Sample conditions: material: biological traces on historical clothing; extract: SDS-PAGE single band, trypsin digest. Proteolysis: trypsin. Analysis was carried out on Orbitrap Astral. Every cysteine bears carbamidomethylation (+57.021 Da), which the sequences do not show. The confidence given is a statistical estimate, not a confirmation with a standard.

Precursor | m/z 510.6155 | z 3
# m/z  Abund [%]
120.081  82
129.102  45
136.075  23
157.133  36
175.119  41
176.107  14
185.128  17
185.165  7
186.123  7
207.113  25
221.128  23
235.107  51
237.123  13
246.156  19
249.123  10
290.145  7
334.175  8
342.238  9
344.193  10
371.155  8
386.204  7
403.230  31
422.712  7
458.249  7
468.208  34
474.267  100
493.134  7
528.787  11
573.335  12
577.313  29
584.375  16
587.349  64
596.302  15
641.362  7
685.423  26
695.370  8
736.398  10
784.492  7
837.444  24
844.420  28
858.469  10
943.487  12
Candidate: FTKPPTGDVLAIDR, probability 99%
Formula: C69H112N18O21 | Matched intensity: 61% | Backbone bonds with an ion: 10 of 13 | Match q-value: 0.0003
Peak assignments:
Imm-F 120.081
int LA-CO 157.133
y1 175.119
int LA 185.128
a2 221.128
b2 249.123
y2 290.145
int PTGD 371.155
y3-NH3 386.204
y3 403.230
b8++ 422.712
int PPTGD 468.208
b4 474.267
b10++ 528.787
y11++ 577.313
y5 587.349
y12++ 641.362
b8 844.420
y8 858.469
b9 943.487